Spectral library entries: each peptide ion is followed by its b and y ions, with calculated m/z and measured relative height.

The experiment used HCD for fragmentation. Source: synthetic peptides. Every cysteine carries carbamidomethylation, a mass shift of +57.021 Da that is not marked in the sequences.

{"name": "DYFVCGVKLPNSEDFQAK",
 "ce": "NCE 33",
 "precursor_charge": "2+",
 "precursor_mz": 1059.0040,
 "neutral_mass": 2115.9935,
 "msms": [[1035.474, 100, "y(9)"], [426.166, 81, "b(3)"], [279.098, 65, "b(2)"], [1082.534, 33, "b(9)"], [1148.558, 30, "y(10)"], [1276.653, 28, "y(11)"], [493.277, 25, "y(4)"], [218.150, 24, "y(2)"], [525.234, 22, "b(4)"], [742.286, 18, "b(6)"], [841.355, 16, "b(7)"], [796.891, 14, "y(14)++"], [1432.743, 14, "y(13)"], [608.304, 13, "y(5)"], [346.208, 11, "y(3)"], [147.113, 10, "y(1)"], [824.378, 10, "y(7)"], [846.425, 10, "y(15)++"], [1592.774, 10, "y(14)"], [919.959, 8, "y(16)++"], [685.265, 6, "b(5)"], [938.421, 6, "y(8)"], [1001.491, 5, "y(17)++"], [737.346, 4, "y(6)"], [1624.731, 4, "b(14)"], [638.830, 3, "y(11)++"], [518.241, 1, "y(9)++"], [716.875, 1, "y(13)++"], [969.450, 1, "b(8)"], [1509.704, 1, "b(13)"], [1691.842, 1, "y(15)"]]}

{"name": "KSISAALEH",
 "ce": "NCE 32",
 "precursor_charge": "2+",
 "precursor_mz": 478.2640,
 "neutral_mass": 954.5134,
 "msms": [[156.077, 100, "y(1)"], [627.310, 31, "y(6)"], [827.426, 27, "y(8)"], [285.119, 23, "y(2)"], [740.394, 22, "y(7)"], [398.203, 12, "y(3)"], [469.241, 12, "y(4)"], [216.134, 10, "b(2)"], [540.278, 9, "y(5)"], [800.451, 8, "b(8)"], [558.325, 7, "b(6)"], [671.409, 5, "b(7)"], [329.218, 4, "b(3)"], [487.287, 3, "b(5)"]]}

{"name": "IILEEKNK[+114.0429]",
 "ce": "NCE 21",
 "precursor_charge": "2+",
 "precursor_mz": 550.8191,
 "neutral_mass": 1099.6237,
 "msms": [[874.463, 100, "y(6)"], [227.175, 53, "b(2)"], [437.735, 29, "y(6)++"], [761.379, 28, "y(5)"], [632.336, 16, "y(4)"], [340.259, 10, "b(3)"], [494.277, 8, "y(7)++"], [469.302, 6, "b(4)"], [503.294, 6, "y(3)"], [987.547, 6, "y(7)"], [261.156, 4, "y(1)"], [375.199, 3, "y(2)"], [598.345, 3, "b(5)"], [840.483, 3, "b(7)"], [726.440, 1, "b(6)"]]}

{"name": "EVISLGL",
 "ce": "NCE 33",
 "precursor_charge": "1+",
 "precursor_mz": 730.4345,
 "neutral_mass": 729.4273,
 "msms": [[229.118, 100, "b(2)"], [429.234, 45, "b(4)"], [342.202, 35, "b(3)"], [189.123, 29, "y(2)"], [302.207, 19, "y(3)"], [389.239, 16, "y(4)"], [502.324, 7, "y(5)"], [132.102, 5, "y(1)"], [599.340, 5, "b(6)"]]}

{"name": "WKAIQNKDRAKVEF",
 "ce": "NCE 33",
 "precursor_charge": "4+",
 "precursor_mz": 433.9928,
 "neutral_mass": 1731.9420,
 "msms": [[166.086, 100, "y(1)"], [553.801, 37, "y(9)++"], [617.831, 28, "y(10)++"], [516.295, 26, "y(13)+++"], [473.597, 21, "y(12)+++"], [674.373, 20, "y(11)++"], [709.891, 19, "y(12)++"], [627.361, 17, "b(5)"], [496.780, 12, "y(8)++"], [386.219, 11, "b(3)"], [449.917, 10, "y(11)+++"], [375.219, 7, "y(6)++"], [432.732, 7, "y(7)++"], [315.182, 6, "b(2)"], [499.303, 6, "b(4)"], [523.295, 5, "b(13)+++"], [295.129, 4, "y(2)"], [480.281, 4, "b(12)+++"], [670.383, 4, "b(11)++"], [749.430, 4, "y(6)"], [864.457, 4, "y(7)"]]}

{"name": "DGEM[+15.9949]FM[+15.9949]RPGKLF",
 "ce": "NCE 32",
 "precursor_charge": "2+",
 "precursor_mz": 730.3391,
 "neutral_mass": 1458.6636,
 "msms": [[302.098, 100, "b(3)"], [647.800, 68, "b(11)++"], [717.441, 61, "y(6)"], [561.340, 52, "y(5)"], [279.170, 51, "y(2)"], [449.134, 47, "b(4)"], [1011.544, 40, "y(8)"], [672.826, 38, "y(11)++"], [864.476, 38, "y(7)"], [899.339, 35, "b(7)"], [173.056, 31, "b(2)"], [579.794, 29, "y(9)++"], [591.258, 25, "b(10)++"], [166.086, 24, "y(1)"], [407.265, 15, "y(3)"], [596.202, 13, "b(5)"], [644.315, 12, "y(10)++"], [1181.508, 12, "b(10)"], [1158.580, 7, "y(9)"], [506.276, 5, "y(8)++"], [743.237, 5, "b(6)"]]}

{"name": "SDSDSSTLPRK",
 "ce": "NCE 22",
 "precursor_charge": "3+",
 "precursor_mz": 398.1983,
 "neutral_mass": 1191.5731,
 "msms": [[495.764, 100, "y(9)++"], [553.278, 31, "y(10)++"], [203.066, 26, "b(2)"], [394.735, 16, "y(7)++"], [400.267, 16, "y(3)"], [452.248, 12, "y(8)++"], [614.398, 7, "y(5)"], [513.351, 4, "y(4)"], [701.430, 4, "y(6)"], [788.462, 3, "y(7)"], [290.098, 2, "b(3)"], [351.219, 2, "y(6)++"], [200.637, 1, "y(3)++"], [307.703, 1, "y(5)++"], [405.125, 1, "b(4)"]]}

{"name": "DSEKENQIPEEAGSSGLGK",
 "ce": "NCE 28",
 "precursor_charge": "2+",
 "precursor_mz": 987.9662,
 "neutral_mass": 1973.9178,
 "msms": [[1031.500, 100, "y(11)"], [944.432, 43, "b(8)"], [930.453, 10, "y(18)++"], [1144.584, 10, "y(12)"], [589.246, 7, "b(5)"], [605.325, 7, "y(7)"], [676.362, 7, "y(8)"], [822.415, 7, "y(16)++"], [831.348, 7, "b(7)"], [204.134, 3, "y(2)"], [703.289, 3, "b(6)"], [805.405, 3, "y(9)"], [886.937, 3, "y(17)++"], [1386.686, 3, "y(14)"]]}